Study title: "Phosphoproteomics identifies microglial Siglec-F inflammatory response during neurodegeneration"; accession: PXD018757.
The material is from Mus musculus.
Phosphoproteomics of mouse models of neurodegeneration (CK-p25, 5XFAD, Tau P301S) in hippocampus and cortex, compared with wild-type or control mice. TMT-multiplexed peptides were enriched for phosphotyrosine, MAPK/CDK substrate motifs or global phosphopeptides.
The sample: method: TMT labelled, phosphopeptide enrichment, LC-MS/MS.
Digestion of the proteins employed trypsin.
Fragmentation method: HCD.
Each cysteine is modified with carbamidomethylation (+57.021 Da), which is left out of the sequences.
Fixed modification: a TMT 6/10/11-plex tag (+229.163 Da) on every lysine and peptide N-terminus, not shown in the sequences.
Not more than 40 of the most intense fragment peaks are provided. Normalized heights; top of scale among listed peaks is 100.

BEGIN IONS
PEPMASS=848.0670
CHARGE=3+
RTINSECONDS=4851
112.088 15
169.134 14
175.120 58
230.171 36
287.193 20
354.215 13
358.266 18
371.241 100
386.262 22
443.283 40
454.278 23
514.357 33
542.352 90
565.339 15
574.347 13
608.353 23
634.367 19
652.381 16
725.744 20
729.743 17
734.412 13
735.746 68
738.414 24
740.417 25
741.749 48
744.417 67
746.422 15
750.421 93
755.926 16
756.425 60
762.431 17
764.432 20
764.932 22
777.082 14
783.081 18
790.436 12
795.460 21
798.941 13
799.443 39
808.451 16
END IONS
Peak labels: 371.241 (y3), 542.352 (b4), 175.120 (y1), 443.283 (b3), 230.171 (intact tag), 514.357 (a4), 454.278 (y4-H3PO4), 386.262 (b2), 764.932 (b14-H3PO4^2 iso1), 795.460 (b7-H3PO4), 287.193 (b1), 764.432 (b14-H3PO4^2), 358.266 (a2), 652.381 (y6-H3PO4), 112.088 (imm. R-NH3), 354.215 (y3-NH3), 574.347 (b10-H3PO4^2)
What it could be:
1. GVGVPSS[Phospho]PVRAPPDS[Phospho]PTT[Phospho]PVR [60%]
2. GVGVPS[Phospho]SPVRAPPDS[Phospho]PTT[Phospho]PVR [30%]
3. anything else [10%]
Taxon: Mus musculus